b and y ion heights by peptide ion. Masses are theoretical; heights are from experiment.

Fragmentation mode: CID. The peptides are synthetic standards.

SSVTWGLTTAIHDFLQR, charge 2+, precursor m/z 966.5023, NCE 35
303.178; 20 = y2
375.187; 30 = b4
416.262; 60 = y3
561.267; 20 = b5
563.330; 430 = y4
601.320; 40 = y10(2+)
618.288; 30 = b6
627.828; 10 = b12(2+)
678.357; 370 = y5
685.341; 20 = b13(2+)
686.373; 200 = y12(2+)
731.372; 40 = b7
758.875; 10 = b14(2+)
779.412; 390 = y13(2+)
815.416; 999 = y6
829.936; 569 = y14(2+)
832.420; 80 = b8
879.470; 180 = y15(2+)
922.986; 70 = y16(2+)
928.500; 549 = y7
933.468; 40 = b9
999.537; 480 = y8
1004.505; 50 = b10
1100.585; 609 = y9
1117.589; 50 = b11
1201.632; 789 = y10
1254.648; 180 = b12
1314.716; 170 = y11
1369.675; 210 = b13
1371.738; 609 = y12
1516.743; 70 = b14
1557.817; 110 = y13
1629.827; 80 = b15
1658.865; 40 = y14
1757.933; 80 = y15

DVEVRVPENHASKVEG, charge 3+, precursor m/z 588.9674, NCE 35
205.082; 30 = y2
215.103; 130 = b2
216.626; 40 = y4(2+)
260.142; 10 = y5(2+)
304.150; 40 = y3
344.145; 70 = b3
364.190; 140 = y7(2+)
398.222; 40 = b7(2+)
421.212; 390 = y8(2+)
432.245; 70 = y4
443.214; 40 = b4
462.743; 30 = b8(2+)
485.733; 30 = y9(2+)
519.277; 360 = y5
534.259; 190 = y10(2+)
583.794; 150 = y11(2+)
599.315; 70 = b5
623.812; 290 = b11(2+)
661.844; 180 = y12(2+)
667.328; 90 = b12(2+)
698.383; 240 = b6
711.378; 430 = y13(2+)
727.373; 110 = y7
731.376; 260 = b13(2+)
775.900; 999 = y14(2+)
780.910; 280 = b14(2+)
795.436; 30 = b7
825.434; 20 = y15(2+)
841.416; 50 = y8
845.431; 40 = b15(2+)
924.479; 330 = b8
970.459; 20 = y9
1038.521; 200 = b9
1067.512; 10 = y10

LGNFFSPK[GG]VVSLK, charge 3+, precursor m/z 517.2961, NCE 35
171.113; 40 = b2
260.197; 30 = y2
285.156; 40 = b3
347.229; 130 = y3
394.255; 30 = y6(2+)
432.224; 90 = b4
442.782; 999 = y7(2+)
446.297; 200 = y4
486.298; 579 = y8(2+)
503.261; 120 = b8(2+)
545.366; 180 = y5
552.795; 50 = b9(2+)
559.832; 200 = y9(2+)
579.293; 100 = b5
602.330; 20 = b10(2+)
633.366; 250 = y10(2+)
645.846; 40 = b11(2+)
666.325; 120 = b6
690.388; 370 = y11(2+)
702.388; 50 = b12(2+)
718.898; 759 = y12(2+)
787.504; 30 = y6
884.556; 70 = y7
971.588; 40 = y8
1118.657; 10 = y9

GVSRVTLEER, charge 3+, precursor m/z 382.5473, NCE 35
157.097; 60 = b2
273.648; 30 = y4(2+)
300.677; 50 = b6(2+)
304.162; 20 = y2
324.172; 10 = y5(2+)
357.219; 30 = b7(2+)
373.706; 20 = y6(2+)
433.204; 80 = y3
486.261; 30 = b9(2+)
495.272; 999 = y8(2+)
546.288; 50 = y4
600.346; 10 = b6

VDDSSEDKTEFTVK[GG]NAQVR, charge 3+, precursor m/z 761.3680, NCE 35
274.187; 120 = y2
294.167; 10 = y5(2+)
330.130; 80 = b3
402.246; 230 = y3
415.236; 440 = y6(2+)
417.162; 60 = b4
438.683; 50 = b8(2+)
464.770; 190 = y7(2+)
473.283; 340 = y4
489.207; 40 = b9(2+)
504.194; 40 = b5
515.294; 250 = y8(2+)
553.728; 50 = b10(2+)
587.326; 999 = y5
588.828; 290 = y9(2+)
627.262; 60 = b11(2+)
633.236; 250 = b6
653.349; 180 = y10(2+)
677.786; 150 = b12(2+)
703.873; 260 = y11(2+)
727.320; 120 = b13(2+)
748.263; 130 = b7
767.920; 50 = y12(2+)
825.434; 180 = y13(2+)
829.464; 899 = y6
848.389; 240 = b14(2+)
876.358; 140 = b8
889.955; 100 = y14(2+)
905.411; 230 = b15(2+)
928.532; 250 = y7
933.471; 320 = y15(2+)
940.929; 140 = b16(2+)
976.987; 150 = y16(2+)
977.406; 280 = b9
1004.958; 120 = b17(2+)
1029.580; 150 = y8
1034.501; 450 = y17(2+)
1054.493; 300 = b18(2+)
1092.014; 180 = y18(2+)
1106.448; 220 = b10
1176.648; 40 = y9
1253.517; 210 = b11
1305.691; 30 = y10
1354.564; 120 = b12
1406.739; 10 = y11
1453.633; 170 = b13

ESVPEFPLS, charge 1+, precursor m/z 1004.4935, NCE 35
316.150; 50 = b3
463.255; 100 = y4
542.246; 70 = b5
689.314; 999 = b6
788.419; 70 = y7
899.451; 80 = b8

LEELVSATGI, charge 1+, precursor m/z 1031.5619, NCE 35
372.177; 120 = b3
448.240; 40 = y5
485.261; 80 = b4
547.309; 100 = y6
584.329; 440 = b5
660.393; 50 = y7
671.361; 170 = b6
742.398; 569 = b7
789.435; 100 = y8
843.446; 999 = b8
900.467; 519 = b9
918.478; 60 = y9

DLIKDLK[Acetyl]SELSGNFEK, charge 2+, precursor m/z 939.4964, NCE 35
276.155; 20 = y2
342.202; 50 = b3
423.224; 100 = y3
470.297; 60 = b4
537.267; 60 = y4
585.324; 170 = b5
594.288; 270 = y5
647.338; 10 = y11(2+)
671.367; 20 = b12(2+)
681.320; 500 = y6
698.408; 200 = b6
728.388; 30 = b13(2+)
768.899; 639 = y13(2+)
794.404; 370 = y7
801.922; 90 = b14(2+)
825.441; 410 = y14(2+)
866.444; 40 = b15(2+)
868.514; 470 = b7
881.983; 509 = y15(2+)
923.447; 220 = y8
955.546; 70 = b8
1010.479; 999 = y9
1084.589; 140 = b9
1180.584; 689 = y10
1197.672; 340 = b10
1284.705; 170 = b11
1293.668; 460 = y11
1341.726; 60 = b12
1408.695; 839 = y12
1455.769; 110 = b13
1536.790; 280 = y13
1602.837; 50 = b14
1649.875; 10 = y14
1731.880; 140 = b15